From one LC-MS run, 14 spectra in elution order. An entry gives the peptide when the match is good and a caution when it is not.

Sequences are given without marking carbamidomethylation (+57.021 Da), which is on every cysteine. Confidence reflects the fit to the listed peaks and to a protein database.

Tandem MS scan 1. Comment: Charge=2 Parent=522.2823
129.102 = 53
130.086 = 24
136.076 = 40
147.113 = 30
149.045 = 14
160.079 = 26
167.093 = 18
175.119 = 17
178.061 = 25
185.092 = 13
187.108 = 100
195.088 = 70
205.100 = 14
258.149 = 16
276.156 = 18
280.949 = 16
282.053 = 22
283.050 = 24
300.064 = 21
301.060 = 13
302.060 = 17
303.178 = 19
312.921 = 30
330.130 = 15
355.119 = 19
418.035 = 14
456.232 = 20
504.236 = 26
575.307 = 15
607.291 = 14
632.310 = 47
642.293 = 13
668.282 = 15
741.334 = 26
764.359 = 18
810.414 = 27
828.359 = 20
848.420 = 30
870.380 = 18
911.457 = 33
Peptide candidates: {"PSVKPICDK": "65%", "another sequence or form": "35%"}
Fragment annotation: 147.113 is y1, 632.310 is y5, 185.092 is b2, 129.102 is y1-H2O, 130.086 is y1-NH3

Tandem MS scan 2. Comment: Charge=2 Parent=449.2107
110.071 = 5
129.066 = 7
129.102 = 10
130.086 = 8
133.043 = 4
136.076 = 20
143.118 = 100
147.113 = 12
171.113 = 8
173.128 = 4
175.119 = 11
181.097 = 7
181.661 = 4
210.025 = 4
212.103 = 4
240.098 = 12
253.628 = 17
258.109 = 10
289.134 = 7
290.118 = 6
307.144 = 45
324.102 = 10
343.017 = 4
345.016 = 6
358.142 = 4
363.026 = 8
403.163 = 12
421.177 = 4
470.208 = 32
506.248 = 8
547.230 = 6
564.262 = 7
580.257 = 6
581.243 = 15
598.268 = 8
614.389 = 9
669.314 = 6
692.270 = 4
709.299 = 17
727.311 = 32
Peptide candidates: {"GIEQYCK": "99%"}
Modified residues: only the fixed ones
Calculated mass: 896.4062 Da
Error: +0.7 ppm
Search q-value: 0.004
Species: Mycobacterium tuberculosis
Residues whose order the peaks leave open: G1-I2
Fragment annotation: 147.113 is y1, 307.144 is y2, 470.208 is y3, 598.268 is y4, 727.311 is y5, 171.113 is b2, 129.102 is y1-H2O, 130.086 is y1-NH3, 289.134 is y2-H2O, 290.118 is y2-NH3, 580.257 is y4-H2O, 581.243 is y4-NH3, 709.299 is y5-H2O, 143.118 is a2, 240.098 is int. EQ-H2O, 258.109 is int. EQ, 324.102 is int. YC, 133.043 is imm. C(cam), 136.076 is imm. Y

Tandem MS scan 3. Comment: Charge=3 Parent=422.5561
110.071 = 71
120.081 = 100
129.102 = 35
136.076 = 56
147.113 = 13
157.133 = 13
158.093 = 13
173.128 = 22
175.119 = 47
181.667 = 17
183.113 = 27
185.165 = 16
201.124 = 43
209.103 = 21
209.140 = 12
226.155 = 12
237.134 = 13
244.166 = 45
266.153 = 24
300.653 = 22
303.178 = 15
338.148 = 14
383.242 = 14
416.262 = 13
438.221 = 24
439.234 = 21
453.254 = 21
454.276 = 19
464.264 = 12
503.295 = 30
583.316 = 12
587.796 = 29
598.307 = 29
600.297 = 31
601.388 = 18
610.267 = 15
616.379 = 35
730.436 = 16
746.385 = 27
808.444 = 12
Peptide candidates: {"KYFLNPDGSPK": "80%", "another sequence or form": "20%"}
Fragment annotation: 147.113 is y1, 244.166 is y2, 600.297 is y6, 300.653 is y6^2, 439.234 is b3, 129.102 is y1-H2O, 226.155 is y2-H2O, 746.385 is b6-NH3, 120.081 is imm. F, 136.076 is imm. Y

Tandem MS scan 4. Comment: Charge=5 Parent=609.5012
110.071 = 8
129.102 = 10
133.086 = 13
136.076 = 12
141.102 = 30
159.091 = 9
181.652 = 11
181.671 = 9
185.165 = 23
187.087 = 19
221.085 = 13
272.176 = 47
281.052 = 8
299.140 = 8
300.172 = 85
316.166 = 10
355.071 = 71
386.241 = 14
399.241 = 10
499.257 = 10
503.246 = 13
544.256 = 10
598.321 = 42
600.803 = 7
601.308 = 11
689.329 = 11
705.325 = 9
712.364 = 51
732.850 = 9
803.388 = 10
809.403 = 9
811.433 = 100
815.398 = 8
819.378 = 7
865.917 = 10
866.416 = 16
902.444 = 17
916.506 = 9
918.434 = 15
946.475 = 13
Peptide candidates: {"LVAGYTHPTDGTVTFEGHNVHAEYASLR isolated at M+1": "50%", "another sequence or form": "50%"}
Fragment annotation: 809.403 is y7, 946.475 is y8, 316.166 is y8^3, 815.398 is y14^2, 865.917 is y15^2, 866.416 is b24^3, 732.850 is y13-H2O^2, 185.165 is a2, 110.071 is imm. H, 136.076 is imm. Y

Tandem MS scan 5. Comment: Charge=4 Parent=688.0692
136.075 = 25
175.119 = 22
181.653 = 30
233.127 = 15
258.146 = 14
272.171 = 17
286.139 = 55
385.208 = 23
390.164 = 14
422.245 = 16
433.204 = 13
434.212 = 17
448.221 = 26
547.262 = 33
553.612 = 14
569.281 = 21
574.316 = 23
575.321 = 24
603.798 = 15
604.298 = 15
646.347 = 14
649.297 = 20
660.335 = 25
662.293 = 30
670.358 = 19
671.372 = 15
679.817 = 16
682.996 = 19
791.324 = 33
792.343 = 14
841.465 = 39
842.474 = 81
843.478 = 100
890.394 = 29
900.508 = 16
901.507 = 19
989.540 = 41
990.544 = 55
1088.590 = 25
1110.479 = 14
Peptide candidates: {"RSTAHAAEALECLGGNGYVEDSGMPR isolated at M+1": "90%"}
Modified residues: only the fixed ones
Calculated mass: 2747.2392 Da
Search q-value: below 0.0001
Species: Mycobacterium tuberculosis
Residues whose order the peaks leave open: R1-A9, L10-E11, L13-N16, G17-Y18, S22-M24
Fragment annotation: 175.119 is y1, 272.171 is y2, 547.262 is y5, 662.293 is y6, 791.324 is y7, 890.394 is y8, 1110.479 is y10, 448.221 is b9^2, 569.281 is b11^2, 649.297 is b12^2, 433.204 is b12^3, 385.208 is int. AEAL, 136.075 is imm. Y

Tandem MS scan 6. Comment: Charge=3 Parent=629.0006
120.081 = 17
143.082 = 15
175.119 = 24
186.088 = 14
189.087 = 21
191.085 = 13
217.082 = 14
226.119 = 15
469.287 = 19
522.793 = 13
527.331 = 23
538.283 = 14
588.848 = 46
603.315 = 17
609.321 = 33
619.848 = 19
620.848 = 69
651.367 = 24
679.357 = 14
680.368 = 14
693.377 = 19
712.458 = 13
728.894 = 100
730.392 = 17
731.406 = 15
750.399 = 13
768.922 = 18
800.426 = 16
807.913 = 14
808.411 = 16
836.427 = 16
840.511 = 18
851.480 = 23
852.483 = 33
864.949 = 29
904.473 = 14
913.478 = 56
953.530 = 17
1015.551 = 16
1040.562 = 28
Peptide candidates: {"GIVDNPDDVRVDLITSR isolated at M+1": "75%", "another sequence or form": "25%"}
Fragment annotation: 175.119 is y1, 693.377 is y12^2, 750.399 is y13^2, 807.913 is y14^2, 808.411 is y14^2 M+1

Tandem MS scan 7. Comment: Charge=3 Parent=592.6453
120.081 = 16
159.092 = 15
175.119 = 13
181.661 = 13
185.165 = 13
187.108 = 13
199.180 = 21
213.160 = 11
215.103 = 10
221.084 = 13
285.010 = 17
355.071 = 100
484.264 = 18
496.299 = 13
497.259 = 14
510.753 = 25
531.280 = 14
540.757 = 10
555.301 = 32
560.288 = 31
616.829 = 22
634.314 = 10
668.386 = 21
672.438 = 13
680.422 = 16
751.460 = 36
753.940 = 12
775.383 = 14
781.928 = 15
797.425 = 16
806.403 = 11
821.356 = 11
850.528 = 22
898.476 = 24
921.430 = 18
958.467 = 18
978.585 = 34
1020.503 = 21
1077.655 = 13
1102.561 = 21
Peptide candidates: {"LLGLDLAN(+0.98)GGHLTHGMR": "30%", "another sequence or form": "70%"}
Fragment annotation: 175.119 is y1, 540.757 is y10^2, 775.383 is y15^2, 199.180 is a2

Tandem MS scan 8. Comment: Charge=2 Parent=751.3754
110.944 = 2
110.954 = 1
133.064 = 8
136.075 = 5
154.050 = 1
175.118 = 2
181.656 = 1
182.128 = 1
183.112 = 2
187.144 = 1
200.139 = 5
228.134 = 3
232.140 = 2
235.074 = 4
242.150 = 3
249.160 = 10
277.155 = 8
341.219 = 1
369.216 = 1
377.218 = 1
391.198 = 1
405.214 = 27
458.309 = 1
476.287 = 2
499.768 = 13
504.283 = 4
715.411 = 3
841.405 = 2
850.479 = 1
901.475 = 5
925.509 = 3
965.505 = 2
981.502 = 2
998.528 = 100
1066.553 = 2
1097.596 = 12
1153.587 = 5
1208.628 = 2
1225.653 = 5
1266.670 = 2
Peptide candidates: {"SM(+15.99)ISTDTLFNLSR isolated at M+1": "90%"}
Modified residues: oxidation on M2
Calculated mass: 1499.7290 Da
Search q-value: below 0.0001
Species: Mycobacterium tuberculosis
Residues whose order the peaks leave open: S1-M2, T7-S12
Fragment annotation: 175.118 is y1, 850.479 is y7, 965.505 is y8, 1066.553 is y9, 1153.587 is y10, 1266.670 is y11, 235.074 is b2

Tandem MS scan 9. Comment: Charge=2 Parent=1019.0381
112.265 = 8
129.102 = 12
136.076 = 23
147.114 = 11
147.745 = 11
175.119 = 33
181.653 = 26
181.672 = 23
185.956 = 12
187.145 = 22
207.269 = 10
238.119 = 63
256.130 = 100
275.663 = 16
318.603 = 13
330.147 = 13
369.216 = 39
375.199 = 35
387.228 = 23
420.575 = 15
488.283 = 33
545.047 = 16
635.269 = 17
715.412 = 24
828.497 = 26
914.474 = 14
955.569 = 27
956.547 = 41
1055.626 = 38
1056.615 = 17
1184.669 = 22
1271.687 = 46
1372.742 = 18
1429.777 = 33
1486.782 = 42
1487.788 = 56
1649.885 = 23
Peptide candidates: {"ATTIYGGTSEVQLNIIAER isolated at M+1": "99%"}
Modified residues: none
Calculated mass: 2035.0586 Da
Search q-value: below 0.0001
Species: Mycobacterium tuberculosis
Residues whose order the peaks leave open: A1-I4, N14-I15, A17-E18
Fragment annotation: 175.119 is y1, 375.199 is y3, 488.283 is y4, 715.412 is y6, 828.497 is y7, 956.547 is y8, 1055.626 is y9, 1184.669 is y10, 1271.687 is y11, 1372.742 is y12, 1429.777 is y13, 1486.782 is y14, 387.228 is b4, 256.130 is b3-H2O, 369.216 is b4-H2O, 136.076 is imm. Y, 1487.788 is y14 M+1

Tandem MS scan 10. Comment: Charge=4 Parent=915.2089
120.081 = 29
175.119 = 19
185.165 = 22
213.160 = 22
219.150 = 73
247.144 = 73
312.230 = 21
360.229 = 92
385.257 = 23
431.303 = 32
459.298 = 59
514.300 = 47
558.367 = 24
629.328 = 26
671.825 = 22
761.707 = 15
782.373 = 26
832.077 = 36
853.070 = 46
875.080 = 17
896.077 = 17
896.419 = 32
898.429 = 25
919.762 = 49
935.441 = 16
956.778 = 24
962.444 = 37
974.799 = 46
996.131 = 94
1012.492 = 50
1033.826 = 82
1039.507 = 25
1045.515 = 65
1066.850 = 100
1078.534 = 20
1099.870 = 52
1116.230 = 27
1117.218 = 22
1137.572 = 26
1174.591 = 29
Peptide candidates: {"FVLVVLTQAEPDSSDRDITVEM(+15.99)RPPTDDEPIR isolated at M+1": "98%"}
Modified residues: oxidation on M22
Calculated mass: 3655.8040 Da
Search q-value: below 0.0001
Species: Mycobacterium tuberculosis
Residues whose order the peaks leave open: F1-V2, P11-D12, S13-E21, M22-R23, P24-D27, P30-I31
Fragment annotation: 175.119 is y1, 385.257 is y3, 514.300 is y4, 629.328 is y5, 1039.507 is y9, 671.825 is y11^2, 782.373 is y20^3, 853.070 is y22^3, 896.077 is y23^3, 919.762 is y24^3, 962.444 is y25^3, 996.131 is y26^3, 1033.826 is y27^3, 1066.850 is y28^3, 1099.870 is y29^3, 1137.572 is y30^3, 247.144 is b2, 360.229 is b3, 459.298 is b4, 558.367 is b5, 219.150 is a2, 431.303 is a4, 185.165 is int. VL-CO, 213.160 is int. VL, 312.230 is int. VLV, 120.081 is imm. F, 896.419 is y23^3 M+1

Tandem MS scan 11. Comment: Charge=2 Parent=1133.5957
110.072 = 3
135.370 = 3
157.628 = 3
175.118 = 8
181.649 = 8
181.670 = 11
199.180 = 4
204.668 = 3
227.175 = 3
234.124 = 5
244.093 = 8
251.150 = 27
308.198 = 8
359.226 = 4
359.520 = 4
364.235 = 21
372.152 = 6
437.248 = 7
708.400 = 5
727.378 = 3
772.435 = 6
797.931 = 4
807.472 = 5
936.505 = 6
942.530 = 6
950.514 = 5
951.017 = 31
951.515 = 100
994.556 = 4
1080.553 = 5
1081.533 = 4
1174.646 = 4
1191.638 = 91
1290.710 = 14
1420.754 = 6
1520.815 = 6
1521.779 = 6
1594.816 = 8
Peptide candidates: {"ILDQQFTEVPTGEVGTIYVR isolated at M+1": "90%"}
Modified residues: none
Calculated mass: 2264.1689 Da
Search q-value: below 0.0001
Species: Mycobacterium tuberculosis
Residues whose order the peaks leave open: D3-F6, T7-E8, P10-G12, G15-I17, Y18-V19
Fragment annotation: 175.118 is y1, 437.248 is y3, 708.400 is y6, 807.472 is y7, 936.505 is y8, 1191.638 is y11, 1290.710 is y12, 1520.815 is y14, 227.175 is b2, 727.378 is b6-H2O, 199.180 is a2, 372.152 is int. DQQ

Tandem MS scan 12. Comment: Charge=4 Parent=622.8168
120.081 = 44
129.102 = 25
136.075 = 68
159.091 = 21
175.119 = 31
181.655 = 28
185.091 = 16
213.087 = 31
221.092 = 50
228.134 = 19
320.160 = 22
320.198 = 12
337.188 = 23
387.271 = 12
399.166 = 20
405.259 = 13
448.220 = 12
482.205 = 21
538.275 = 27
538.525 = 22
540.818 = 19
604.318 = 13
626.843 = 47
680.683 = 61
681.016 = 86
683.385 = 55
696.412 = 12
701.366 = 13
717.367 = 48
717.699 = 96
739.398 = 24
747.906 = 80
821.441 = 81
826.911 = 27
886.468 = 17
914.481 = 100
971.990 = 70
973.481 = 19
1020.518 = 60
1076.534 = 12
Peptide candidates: {"YGVQPDWFELGDRDLATHLVR isolated at M+1": "99%"}
Modified residues: none
Calculated mass: 2486.2343 Da
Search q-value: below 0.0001
Species: Mycobacterium tuberculosis
Residues whose order the peaks leave open: Y1-G2, G11-D12, R13-D14, A16-H18, L19-V20
Fragment annotation: 175.119 is y1, 387.271 is y3, 696.412 is y6, 405.259 is y7^2, 540.818 is y9^2, 626.843 is y11^2, 683.385 is y12^2, 747.906 is y13^2, 821.441 is y14^2, 914.481 is y15^2, 971.990 is y16^2, 1020.518 is y17^2, 680.683 is y17^3, 221.092 is b2, 320.160 is b3, 448.220 is b4, 739.398 is y13-NH3^2, 185.091 is int. PD-CO, 213.087 is int. PD, 228.134 is int. VQ, 399.166 is int. PDW, 120.081 is imm. F, 136.075 is imm. Y, 159.091 is imm. W, 681.016 is y17^3 M+1

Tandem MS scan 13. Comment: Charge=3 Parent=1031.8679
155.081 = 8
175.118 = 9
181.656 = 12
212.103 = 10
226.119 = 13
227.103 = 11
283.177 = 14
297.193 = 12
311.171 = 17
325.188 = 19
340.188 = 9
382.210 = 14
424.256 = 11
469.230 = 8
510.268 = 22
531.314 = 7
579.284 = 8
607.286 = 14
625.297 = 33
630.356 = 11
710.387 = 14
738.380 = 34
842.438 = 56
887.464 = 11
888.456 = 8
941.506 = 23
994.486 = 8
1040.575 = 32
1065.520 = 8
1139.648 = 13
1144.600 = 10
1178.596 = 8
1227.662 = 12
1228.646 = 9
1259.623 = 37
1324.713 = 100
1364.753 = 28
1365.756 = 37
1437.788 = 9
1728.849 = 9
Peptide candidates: {"RVFGPCAVGSLDPELEPGAVVVPDQLVDR isolated at M+2": "90%"}
Modified residues: only the fixed ones
Calculated mass: 3090.5808 Da
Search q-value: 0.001
Species: Mycobacterium tuberculosis
Residues whose order the peaks leave open: R1-V8, G9-L11, P13-E16, P17-A19, P23-D24, Q25-D28
Fragment annotation: 175.118 is y1, 630.356 is y5, 842.438 is y7, 941.506 is y8, 1040.575 is y9, 1139.648 is y10, 1364.753 is y13, 887.464 is b8, 1144.600 is b11, 1259.623 is b12, 226.119 is int. PGA, 325.188 is int. PGAV, 340.188 is int. PEL, 424.256 is int. PGAVV, 469.230 is int. PELE, 1365.756 is y13 M+1

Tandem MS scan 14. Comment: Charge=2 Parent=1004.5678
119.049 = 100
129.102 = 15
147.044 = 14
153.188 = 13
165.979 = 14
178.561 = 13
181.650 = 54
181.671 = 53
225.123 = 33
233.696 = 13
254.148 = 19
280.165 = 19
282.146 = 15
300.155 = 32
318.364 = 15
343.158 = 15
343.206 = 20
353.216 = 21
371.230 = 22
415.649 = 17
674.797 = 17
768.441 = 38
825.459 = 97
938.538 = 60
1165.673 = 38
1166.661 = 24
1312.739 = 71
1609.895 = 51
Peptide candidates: {"EIGVPTVFNLLGPLTNPAR": "90%"}
Modified residues: none
Calculated mass: 2007.1153 Da
Error: +2.9 ppm
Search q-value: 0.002
Species: Mycobacterium tuberculosis
Residues whose order the peaks leave open: E1-G3, P5-V7, N9-L10, P13-N16, P17-R19
Fragment annotation: 343.206 is y3, 768.441 is y7, 825.459 is y8, 938.538 is y9, 1165.673 is y11, 1312.739 is y12, 1609.895 is y15, 300.155 is b3, 225.123 is b2-H2O, 282.146 is b3-H2O, 1166.661 is b11-NH3, 254.148 is int. GVP

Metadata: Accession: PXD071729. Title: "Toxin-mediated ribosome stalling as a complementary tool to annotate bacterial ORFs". Biological source: Mycobacterium tuberculosis H37Rv. The digest was prepared with trypsin. MS/MS acquired on Orbitrap Eclipse.